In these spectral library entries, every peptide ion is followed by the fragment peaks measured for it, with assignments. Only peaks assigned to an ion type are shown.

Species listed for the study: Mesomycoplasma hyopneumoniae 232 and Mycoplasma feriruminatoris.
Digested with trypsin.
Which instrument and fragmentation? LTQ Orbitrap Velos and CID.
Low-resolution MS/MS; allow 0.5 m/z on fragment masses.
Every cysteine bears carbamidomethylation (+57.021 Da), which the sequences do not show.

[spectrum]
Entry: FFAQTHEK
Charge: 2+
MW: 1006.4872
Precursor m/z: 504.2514
267.15 : 46 "a2"
276.14 : 6 "y2"
295.14 : 19 "b2"
357.33 : 8 "y6^2"
366.18 : 6 "b3"
413.23 : 6 "y3"
430.82 : 24 "y7^2"
514.30 : 11 "y4"
624.36 : 3 "y5-H2O"
642.37 : 18 "y5"
643.38 : 5 "y5 isotope"
695.43 : 8 "y6-H2O"
713.38 : 100 "y6"
714.37 : 31 "y6 isotope"
732.42 : 6 "b6"
860.47 : 9 "y7"
861.47 : 12 "b7"
862.46 : 3 "b7 isotope"
How sure: 0.99

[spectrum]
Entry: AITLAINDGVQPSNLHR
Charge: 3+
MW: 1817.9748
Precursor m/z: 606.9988
185.19 : 2 "b2"
268.13 : 5 "b3-H2O"
286.20 : 5 "b3"
362.36 : 6 "y6^2"
381.27 : 5 "b4-H2O"
382.34 : 2 "b4-H2O isotope"
399.24 : 2 "b4"
452.36 : 6 "b5-H2O"
453.31 : 2 "b5-H2O isotope"
470.29 : 6 "b5"
504.51 : 5 "y9^2"
539.77 : 8 "b11-H2O^2 or y15-H2O^3"
545.78 : 22 "y15^3"
561.94 : 5 "y10^2"
565.42 : 4 "b6-H2O"
566.37 : 2 "b6-H2O isotope"
619.06 : 7 "y11^2"
675.57 : 62 "y12^2"
711.13 : 83 "y13^2"
723.46 : 13 "y6"
724.43 : 5 "y6 isotope"
767.62 : 30 "y14^2"
818.20 : 100 "y15^2"
How sure: 0.99